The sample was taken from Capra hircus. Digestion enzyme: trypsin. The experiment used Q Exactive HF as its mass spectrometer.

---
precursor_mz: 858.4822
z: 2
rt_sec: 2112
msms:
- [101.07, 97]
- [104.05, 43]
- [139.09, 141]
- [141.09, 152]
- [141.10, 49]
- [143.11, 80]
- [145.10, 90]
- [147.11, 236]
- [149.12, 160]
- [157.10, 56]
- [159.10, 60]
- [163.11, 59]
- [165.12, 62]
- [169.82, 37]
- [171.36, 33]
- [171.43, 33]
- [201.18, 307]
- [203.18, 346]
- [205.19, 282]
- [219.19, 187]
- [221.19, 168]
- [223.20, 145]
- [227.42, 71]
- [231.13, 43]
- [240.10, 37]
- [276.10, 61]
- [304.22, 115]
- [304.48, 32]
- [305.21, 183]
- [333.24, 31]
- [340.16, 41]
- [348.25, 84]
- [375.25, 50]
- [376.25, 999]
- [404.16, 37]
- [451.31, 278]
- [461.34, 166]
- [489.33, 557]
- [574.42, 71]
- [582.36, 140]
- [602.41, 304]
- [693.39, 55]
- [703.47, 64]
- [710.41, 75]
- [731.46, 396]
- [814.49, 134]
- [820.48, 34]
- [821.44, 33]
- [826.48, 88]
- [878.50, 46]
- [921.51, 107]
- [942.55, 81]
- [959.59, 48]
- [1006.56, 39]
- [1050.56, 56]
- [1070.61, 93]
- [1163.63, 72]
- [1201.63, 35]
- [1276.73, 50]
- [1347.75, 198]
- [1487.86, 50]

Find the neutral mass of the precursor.
Multiplying (m/z − 1.00728) by 2 gives a neutral mass of 1714.950 Da.

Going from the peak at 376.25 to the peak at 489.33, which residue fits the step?
For a gap of 113.08, the match is leucine or isoleucine (L/I), with residue mass 113.08.

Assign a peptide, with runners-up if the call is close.
[iTRAQ8plex]-ALLEM[Oxidation]QQMK[iTRAQ8plex] (near certain, 99%)

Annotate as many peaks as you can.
[(451.31, "y1+ +K[iTRAQ8plex]"), (582.36, "y2+ +M"), (710.41, "y3+ +Q"), (376.25, "b1+ +[iTRAQ8plex]-A"), (489.33, "b2+ +L"), (602.41, "b3+ +L"), (731.46, "b4+ +E"), (878.50, "b5+ +M[Oxidation]"), (1006.56, "b6+ +Q"), (693.39, "y3-NH3+"), (821.44, "y4-NH3+"), (921.51, "y5-CH4SO+"), (1163.63, "y7-CH4SO+"), (814.49, "b5-CH4SO+"), (942.55, "b6-CH4SO+"), (1070.61, "b7-CH4SO+"), (348.25, "a1+"), (461.34, "a2+"), (574.42, "a3+"), (826.48, "precursor-CH4SO++"), (101.07, "immonium Q"), (104.05, "immonium M"), (305.21, "intact tag")]